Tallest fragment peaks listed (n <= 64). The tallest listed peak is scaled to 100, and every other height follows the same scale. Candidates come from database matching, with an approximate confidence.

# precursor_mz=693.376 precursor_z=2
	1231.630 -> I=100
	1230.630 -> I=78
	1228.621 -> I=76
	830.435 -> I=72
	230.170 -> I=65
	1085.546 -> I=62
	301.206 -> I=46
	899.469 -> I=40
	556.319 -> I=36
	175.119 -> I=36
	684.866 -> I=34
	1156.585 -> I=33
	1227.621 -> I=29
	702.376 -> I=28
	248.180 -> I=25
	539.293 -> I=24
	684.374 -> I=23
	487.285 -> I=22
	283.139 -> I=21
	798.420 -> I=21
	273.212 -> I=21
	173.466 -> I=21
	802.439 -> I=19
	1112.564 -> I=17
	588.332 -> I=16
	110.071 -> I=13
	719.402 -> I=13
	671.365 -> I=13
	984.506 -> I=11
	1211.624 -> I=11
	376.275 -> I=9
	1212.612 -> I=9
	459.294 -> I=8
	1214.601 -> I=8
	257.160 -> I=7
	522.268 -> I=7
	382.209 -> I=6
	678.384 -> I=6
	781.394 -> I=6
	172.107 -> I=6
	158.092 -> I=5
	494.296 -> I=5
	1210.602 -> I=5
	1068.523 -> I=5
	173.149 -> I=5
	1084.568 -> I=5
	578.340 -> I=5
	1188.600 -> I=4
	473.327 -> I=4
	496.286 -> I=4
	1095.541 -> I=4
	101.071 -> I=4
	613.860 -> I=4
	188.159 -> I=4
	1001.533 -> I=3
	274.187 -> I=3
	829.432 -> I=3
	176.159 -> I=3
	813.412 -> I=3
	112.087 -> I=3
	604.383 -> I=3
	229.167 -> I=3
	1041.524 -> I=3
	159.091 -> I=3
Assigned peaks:
ion	m/z
y1+ +R	175.119
y2+ +V	274.187
y5+ +PGQ	556.319
y6+ +Q	684.374
y7+ +N	798.420
y8+ +T	899.469
y9+ +W	1085.546
b1+ +(+229.16)-A	301.206
b2+ +W	487.285
b3+ +T	588.332
b4+ +N	702.376
b5+ +Q	830.435
b7+ +PG	984.506
b8+ +Q	1112.564
b9+ +V	1211.624
y1-NH3+	158.092
y2-NH3+	257.160
y5-NH3+	539.293
y7-NH3+	781.394
y9-NH3+	1068.523
b5-NH3+	813.412
b8-NH3+	1095.541
a1+	273.212
a2+	459.294
a5+	802.439
a8+	1084.568
parent-NH3++	684.866
int QPG	283.139
int PGQV	382.209
imm(Q)	101.071
imm(R-NH3)	112.087
imm(W)	159.091
intact tag	230.170
Ranking:
* (+229.16)-AWTNQPGQVR (prob. 99%)
Calculated mass: 1384.7414 Da; Matched intensity: 58%; Bond coverage: 8 of 9; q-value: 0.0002; Protein match: Nucleoporin SEH1 (SEH1, G0S450); Location: 464-473; Order not fixed by the main ion series: P6-G7

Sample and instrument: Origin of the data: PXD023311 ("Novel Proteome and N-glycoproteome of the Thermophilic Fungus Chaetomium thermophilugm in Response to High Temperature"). Organism: Thermochaetoides thermophila. Digestion protease: trypsin. Acquisition: HCD on Q Exactive Plus.